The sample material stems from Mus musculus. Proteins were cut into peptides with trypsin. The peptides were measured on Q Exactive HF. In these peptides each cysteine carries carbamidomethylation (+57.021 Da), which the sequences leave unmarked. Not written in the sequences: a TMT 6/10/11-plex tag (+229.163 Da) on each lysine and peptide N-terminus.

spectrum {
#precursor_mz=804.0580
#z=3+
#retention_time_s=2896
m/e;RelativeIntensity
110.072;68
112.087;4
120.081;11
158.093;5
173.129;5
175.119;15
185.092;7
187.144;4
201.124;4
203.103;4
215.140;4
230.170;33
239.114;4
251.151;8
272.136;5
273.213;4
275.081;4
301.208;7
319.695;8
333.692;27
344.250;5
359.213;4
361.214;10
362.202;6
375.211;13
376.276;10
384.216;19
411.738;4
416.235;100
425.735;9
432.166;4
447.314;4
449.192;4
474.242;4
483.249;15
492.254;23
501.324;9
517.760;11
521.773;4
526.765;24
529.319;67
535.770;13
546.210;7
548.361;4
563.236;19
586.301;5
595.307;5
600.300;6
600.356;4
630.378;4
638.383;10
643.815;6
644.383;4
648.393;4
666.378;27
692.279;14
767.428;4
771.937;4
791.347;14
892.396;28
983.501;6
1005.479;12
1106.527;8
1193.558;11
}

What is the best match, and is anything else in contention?
ADIHTTDSFSTLTVENCNR (confidence 99%)

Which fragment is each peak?
- H immonium, 110.072
- R-NH3 immonium, 112.087
- F immonium, 120.081
- y1-NH3, 158.093
- int(TV-CO), 173.129
- y1, 175.119
- int(TT-H2O), 185.092
- int(TL-CO), 187.144
- int(TV), 201.124
- int(TT), 203.103
- int(TL), 215.140
- intact tag, 230.170
- int(HT), 239.114
- int(IH), 251.151
- y2-NH3, 272.136
- a1, 273.213
- int(NC), 275.081
- b1, 301.208
- b4 2+, 333.692
- b5-H2O 2+, 375.211
- b5 2+, 384.216
- b2, 416.235
- b6-H2O 2+, 425.735
- y3-NH3, 432.166
- y3, 449.192
- b7-H2O 2+, 483.249
- b7 2+, 492.254
- a3, 501.324
- b8-H2O 2+, 526.765
- b3, 529.319
- b8 2+, 535.770
- y4-NH3, 546.210
- y4, 563.236
- b9-H2O 2+, 600.300
- a4, 638.383
- b10-H2O 2+, 643.815
- b4, 666.378
- y5, 692.279
- b5, 767.428
- y6, 791.347
- y7, 892.396
- b7, 983.501
- y8, 1005.479
- y9, 1106.527
- y10, 1193.558